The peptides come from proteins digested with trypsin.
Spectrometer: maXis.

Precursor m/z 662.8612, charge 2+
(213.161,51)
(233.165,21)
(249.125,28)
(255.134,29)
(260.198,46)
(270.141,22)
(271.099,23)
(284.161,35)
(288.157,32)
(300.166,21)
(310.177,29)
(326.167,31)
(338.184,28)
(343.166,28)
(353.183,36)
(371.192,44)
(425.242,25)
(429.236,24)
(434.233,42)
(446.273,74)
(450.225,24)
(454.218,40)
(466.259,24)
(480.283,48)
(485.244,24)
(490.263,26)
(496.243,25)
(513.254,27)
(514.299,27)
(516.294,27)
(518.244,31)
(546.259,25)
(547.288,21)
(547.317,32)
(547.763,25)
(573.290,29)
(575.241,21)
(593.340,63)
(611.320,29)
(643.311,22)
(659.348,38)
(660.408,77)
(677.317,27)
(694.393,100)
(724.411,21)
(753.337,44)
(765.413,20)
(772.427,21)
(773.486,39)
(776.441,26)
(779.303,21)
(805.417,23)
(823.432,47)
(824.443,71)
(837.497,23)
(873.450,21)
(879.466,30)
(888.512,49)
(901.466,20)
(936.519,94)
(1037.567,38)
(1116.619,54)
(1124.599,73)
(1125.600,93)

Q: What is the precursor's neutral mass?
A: Neutral mass = 2 × (m/z − 1.00728) = 1323.708 Da.

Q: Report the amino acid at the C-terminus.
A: That is lysine (K).

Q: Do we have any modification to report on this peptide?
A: No.

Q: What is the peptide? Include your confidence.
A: SLSTLETFWLK
P(correct): 99%

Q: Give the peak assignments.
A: y2 at 260.198, y3 at 446.273, y4 at 593.340, y5 at 694.393, y6 at 823.432, y7 at 936.519, y8 at 1037.567, y9 at 1124.599, b3 at 288.157, y6-H2O at 805.417, b3-H2O at 270.141, b4-H2O at 371.192, y9 iso1 at 1125.600

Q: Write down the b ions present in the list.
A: b3.